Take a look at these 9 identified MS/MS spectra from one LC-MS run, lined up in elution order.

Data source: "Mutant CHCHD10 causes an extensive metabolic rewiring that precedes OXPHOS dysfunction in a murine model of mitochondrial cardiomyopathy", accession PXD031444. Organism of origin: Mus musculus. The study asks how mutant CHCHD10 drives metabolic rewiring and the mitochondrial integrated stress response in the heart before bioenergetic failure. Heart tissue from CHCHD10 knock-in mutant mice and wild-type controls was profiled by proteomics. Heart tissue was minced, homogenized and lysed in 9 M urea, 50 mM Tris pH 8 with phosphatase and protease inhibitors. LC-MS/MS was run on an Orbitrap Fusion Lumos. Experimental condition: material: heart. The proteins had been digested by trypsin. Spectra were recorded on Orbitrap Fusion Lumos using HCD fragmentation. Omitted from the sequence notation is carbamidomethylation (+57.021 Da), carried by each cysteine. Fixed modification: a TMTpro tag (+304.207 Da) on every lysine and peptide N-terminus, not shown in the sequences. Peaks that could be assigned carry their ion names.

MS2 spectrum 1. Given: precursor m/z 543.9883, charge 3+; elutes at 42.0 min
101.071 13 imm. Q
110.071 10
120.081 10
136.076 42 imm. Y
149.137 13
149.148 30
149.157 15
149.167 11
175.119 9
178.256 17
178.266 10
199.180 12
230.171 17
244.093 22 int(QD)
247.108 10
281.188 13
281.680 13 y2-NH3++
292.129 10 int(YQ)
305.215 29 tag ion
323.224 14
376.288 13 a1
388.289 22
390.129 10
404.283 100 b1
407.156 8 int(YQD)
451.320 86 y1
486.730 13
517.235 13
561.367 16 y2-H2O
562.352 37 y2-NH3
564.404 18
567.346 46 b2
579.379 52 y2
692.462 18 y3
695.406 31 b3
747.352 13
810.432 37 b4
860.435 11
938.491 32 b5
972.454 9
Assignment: VYQDQLQK - 99%
PTMs: only the fixed ones; Chemical formula: C61[13C]14H122N14[15N]4O21; Mass error: +2.9 ppm; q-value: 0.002; Source protein: Torsin-1B (Tor1b, Q9ER41)

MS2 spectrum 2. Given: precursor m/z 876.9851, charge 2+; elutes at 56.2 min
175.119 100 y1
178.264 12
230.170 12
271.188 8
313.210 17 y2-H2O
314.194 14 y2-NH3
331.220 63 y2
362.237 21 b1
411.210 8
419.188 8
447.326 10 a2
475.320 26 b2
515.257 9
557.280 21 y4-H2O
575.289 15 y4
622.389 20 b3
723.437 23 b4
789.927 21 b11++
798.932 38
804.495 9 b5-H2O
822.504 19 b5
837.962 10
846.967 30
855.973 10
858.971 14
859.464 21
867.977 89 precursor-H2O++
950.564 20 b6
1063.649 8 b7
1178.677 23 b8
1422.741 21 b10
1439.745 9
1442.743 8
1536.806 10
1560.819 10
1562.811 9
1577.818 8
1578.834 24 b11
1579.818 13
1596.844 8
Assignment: GIFTVQIDEDRR - 99%
PTMs: only the fixed ones; Chemical formula: C70[13C]7H126N20[15N]2O24; Mass error: +3.7 ppm; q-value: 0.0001; Source protein: Laminin subunit alpha-2 (Lama2, Q60675)

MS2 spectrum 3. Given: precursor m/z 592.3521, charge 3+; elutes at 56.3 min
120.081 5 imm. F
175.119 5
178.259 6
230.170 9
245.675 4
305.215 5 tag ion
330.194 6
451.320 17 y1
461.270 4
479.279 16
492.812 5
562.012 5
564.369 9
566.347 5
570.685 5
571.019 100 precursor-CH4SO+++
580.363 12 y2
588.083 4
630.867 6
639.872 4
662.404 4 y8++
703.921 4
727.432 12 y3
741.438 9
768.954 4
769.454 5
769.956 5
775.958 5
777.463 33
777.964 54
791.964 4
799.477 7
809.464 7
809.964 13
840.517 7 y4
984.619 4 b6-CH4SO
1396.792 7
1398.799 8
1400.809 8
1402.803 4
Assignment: M[+15.9949]RDVILFEK - 90%
PTMs: oxidation on M1; Chemical formula: C68[13C]14H137N15[15N]4O21S; Mass error: +2.1 ppm; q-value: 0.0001; Source protein: Plasminogen (Plg, P20918)

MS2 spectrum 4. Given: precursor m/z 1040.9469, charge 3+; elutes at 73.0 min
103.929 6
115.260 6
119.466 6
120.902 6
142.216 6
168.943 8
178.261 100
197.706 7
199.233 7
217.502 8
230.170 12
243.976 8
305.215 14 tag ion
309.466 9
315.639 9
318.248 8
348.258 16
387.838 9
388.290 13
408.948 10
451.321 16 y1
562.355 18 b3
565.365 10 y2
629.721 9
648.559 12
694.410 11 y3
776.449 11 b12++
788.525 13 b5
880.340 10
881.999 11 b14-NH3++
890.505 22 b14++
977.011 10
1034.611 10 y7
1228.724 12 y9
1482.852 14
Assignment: GTVIIIANHGDRIDIPPGAVLENK - 90%
PTMs: only the fixed ones; Chemical formula: C127[13C]14H236N34[15N]4O40; Mass error: +7.6 ppm; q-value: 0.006; Source protein: UTP--glucose-1-phosphate uridylyltransferase (Ugp2, Q91ZJ5)

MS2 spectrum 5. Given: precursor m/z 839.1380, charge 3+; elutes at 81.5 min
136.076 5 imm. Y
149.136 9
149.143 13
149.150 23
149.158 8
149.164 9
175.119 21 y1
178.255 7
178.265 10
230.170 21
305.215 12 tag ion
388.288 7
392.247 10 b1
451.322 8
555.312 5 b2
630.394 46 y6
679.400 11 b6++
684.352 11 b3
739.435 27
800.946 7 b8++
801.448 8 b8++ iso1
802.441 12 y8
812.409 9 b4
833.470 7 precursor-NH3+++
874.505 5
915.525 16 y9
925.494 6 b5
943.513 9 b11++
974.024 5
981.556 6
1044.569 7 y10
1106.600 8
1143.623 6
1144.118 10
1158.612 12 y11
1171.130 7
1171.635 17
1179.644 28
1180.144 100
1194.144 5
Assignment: SYEQLKNELGDATAIVR - 99%
PTMs: only the fixed ones; Chemical formula: C98[13C]14H185N25[15N]4O35; Mass error: -0.7 ppm; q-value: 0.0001; Source protein: Advillin (Avil, O88398)

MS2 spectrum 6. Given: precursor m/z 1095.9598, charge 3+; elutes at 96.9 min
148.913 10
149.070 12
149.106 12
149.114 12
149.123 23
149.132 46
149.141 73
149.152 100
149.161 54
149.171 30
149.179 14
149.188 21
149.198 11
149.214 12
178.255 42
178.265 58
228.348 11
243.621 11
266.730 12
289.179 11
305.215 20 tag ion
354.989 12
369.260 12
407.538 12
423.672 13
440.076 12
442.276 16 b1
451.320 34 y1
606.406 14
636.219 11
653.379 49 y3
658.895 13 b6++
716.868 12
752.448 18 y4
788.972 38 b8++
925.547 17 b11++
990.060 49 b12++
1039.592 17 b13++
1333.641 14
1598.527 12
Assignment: HIDDKVFLTTAEVISQQVSDK - 90%
PTMs: only the fixed ones; Chemical formula: C128[13C]21H244N30[15N]6O45; Mass error: +4.2 ppm; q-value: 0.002; Source protein: NADP-dependent malic enzyme (Me1, P06801)

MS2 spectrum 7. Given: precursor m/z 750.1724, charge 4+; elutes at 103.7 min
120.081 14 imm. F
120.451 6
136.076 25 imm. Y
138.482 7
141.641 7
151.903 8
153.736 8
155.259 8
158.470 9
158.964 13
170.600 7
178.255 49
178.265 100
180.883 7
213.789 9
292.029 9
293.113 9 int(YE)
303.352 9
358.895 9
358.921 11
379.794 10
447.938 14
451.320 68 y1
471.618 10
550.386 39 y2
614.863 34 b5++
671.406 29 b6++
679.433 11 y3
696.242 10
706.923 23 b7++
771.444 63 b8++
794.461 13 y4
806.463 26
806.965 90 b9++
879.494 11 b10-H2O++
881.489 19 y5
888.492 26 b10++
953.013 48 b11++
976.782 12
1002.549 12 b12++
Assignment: EKFSQLAEAYEVLSDEVK - 99%
PTMs: only the fixed ones; Chemical formula: C117[13C]21H220N24[15N]6O42; Mass error: +2.6 ppm; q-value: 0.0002; Source protein: DnaJ homolog subfamily A member 3, mitochondrial (Dnaja3, Q99M87)

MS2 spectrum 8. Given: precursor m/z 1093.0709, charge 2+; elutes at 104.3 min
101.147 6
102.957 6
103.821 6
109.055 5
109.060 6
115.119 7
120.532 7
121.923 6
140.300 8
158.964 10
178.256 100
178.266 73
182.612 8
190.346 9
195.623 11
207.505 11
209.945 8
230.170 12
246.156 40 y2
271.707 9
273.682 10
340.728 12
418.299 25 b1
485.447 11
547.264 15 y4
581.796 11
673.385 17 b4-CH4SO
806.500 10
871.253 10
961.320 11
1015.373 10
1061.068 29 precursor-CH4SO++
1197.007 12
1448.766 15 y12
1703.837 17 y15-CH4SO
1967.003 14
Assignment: LM[+15.9949]GDLGQLTFLEWDAR - 90%
PTMs: oxidation on M2; Chemical formula: C92[13C]7H154N22[15N]2O29S; Mass error: +2.9 ppm; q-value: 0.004; Source protein: NADH dehydrogenase [ubiquinone] 1 alpha subcomplex subunit 9, mitochondrial (Ndufa9, Q9DC69)

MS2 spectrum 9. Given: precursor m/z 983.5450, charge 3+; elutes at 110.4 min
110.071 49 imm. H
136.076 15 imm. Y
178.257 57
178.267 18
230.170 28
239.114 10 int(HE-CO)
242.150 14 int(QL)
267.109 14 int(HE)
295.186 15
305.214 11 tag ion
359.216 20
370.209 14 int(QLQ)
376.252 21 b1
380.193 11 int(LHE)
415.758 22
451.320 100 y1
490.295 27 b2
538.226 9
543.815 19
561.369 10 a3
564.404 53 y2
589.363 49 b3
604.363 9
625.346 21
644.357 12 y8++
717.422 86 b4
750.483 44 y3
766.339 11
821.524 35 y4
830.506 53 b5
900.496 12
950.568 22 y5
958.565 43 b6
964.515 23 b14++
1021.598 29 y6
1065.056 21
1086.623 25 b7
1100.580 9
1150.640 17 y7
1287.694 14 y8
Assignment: ANVQLQQYLADLHEAEAWIK - 99%
PTMs: only the fixed ones; Chemical formula: C122[13C]14H212N30[15N]4O38; Mass error: +2.7 ppm; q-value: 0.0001; Source protein: Spectrin alpha chain, erythrocytic 1 (Spta1, P08032)